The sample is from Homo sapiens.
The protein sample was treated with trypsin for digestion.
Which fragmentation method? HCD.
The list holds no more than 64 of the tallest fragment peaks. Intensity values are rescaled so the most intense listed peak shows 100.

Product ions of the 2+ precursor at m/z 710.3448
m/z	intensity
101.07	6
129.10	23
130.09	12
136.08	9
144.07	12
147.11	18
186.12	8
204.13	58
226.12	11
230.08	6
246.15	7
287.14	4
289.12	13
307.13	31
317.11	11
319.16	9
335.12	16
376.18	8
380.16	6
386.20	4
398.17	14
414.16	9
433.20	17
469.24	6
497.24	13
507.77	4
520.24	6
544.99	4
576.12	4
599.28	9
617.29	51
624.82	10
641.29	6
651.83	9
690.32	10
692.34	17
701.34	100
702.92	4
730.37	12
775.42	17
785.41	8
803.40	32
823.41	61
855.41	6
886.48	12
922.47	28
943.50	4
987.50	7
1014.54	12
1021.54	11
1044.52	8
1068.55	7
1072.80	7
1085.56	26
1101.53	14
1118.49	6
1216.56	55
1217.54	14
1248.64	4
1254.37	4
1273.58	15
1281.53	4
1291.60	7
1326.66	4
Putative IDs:
1. [Acetyl]-EYAQRIPSGGDGK | 99%
Modified residues: acetylation on the N-terminus; Calculated mass: 1418.6790 Da; Precursor error: -2.8 ppm; Explained intensity: 69%; Bonds covered: 12 of 12; Protein match: Integrin alpha-1 (ITGA1, P56199); Residues: 616-628; Protein's organism: Homo sapiens; Residues whose order the peaks leave open: none
Peaks accounted for: {"101.07": "immonium Q", "129.10": "y1-H2O+", "130.09": "y1-NH3+", "136.08": "immonium Y", "144.07": "a1+", "147.11": "y1+", "186.12": "y2-H2O+", "204.13": "y2+", "230.08": "GGD internal", "307.13": "a2+", "317.11": "b2-H2O+", "319.16": "y3+", "335.12": "b2+", "376.18": "y4+", "414.16": "PSGGD internal", "433.20": "y5+", "507.77": "y10++", "520.24": "y6+", "599.28": "y7-H2O+", "617.29": "y7+", "624.82": "y12++", "690.32": "b5+", "701.34": "parent-H2O++", "730.37": "y8+", "785.41": "b6-H2O+", "803.40": "b6+", "886.48": "y9+", "987.50": "b8+", "1014.54": "y10+", "1044.52": "b9+", "1068.55": "y11-NH3+", "1085.56": "y11+", "1101.53": "b10+", "1216.56": "b11+", "1248.64": "y12+", "1273.58": "b12+"}